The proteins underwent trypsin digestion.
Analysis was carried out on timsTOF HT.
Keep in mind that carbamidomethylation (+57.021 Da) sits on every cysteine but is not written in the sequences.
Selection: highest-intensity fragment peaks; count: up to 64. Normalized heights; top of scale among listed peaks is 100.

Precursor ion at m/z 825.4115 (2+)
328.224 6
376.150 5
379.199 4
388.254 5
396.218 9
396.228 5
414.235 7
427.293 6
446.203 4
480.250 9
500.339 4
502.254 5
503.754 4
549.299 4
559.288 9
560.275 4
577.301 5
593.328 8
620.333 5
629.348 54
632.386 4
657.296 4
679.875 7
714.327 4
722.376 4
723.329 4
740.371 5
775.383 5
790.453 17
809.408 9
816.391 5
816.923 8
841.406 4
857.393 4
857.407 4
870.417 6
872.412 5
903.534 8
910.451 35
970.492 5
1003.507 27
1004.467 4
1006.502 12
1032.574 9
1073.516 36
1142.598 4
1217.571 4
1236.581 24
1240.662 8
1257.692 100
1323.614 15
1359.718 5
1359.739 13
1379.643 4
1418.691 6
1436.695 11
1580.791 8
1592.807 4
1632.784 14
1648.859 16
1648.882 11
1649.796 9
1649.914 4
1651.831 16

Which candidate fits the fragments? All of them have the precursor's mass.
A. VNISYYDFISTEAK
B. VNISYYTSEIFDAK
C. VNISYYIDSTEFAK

B = VNISYYTSEIFDAK. Matching b and y ions: 8 for A, 13 for B and 8 for C.

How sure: confident
Peak annotations: {"b4-H2O": 396.228, "b4": 414.235, "y4": 480.250, "b5-H2O": 559.288, "b5-NH3": 560.275, "b5": 577.301, "y5": 593.328, "y6": 722.376, "b6-NH3": 723.329, "b6": 740.371, "y7": 809.408, "p-H2O^2+": 816.391, "b7": 841.406, "y8": 910.451, "y9": 1073.516, "y10": 1236.581, "y11": 1323.614, "y12-H2O": 1418.691, "y12": 1436.695}
Apparently also in the isolation window: EYTPQEISAMILQK, charge 2, m/z 825.93; its peaks: y3 388.254, y5 632.386, y7 790.453, y8 903.534, y9 1032.574, y11 1257.692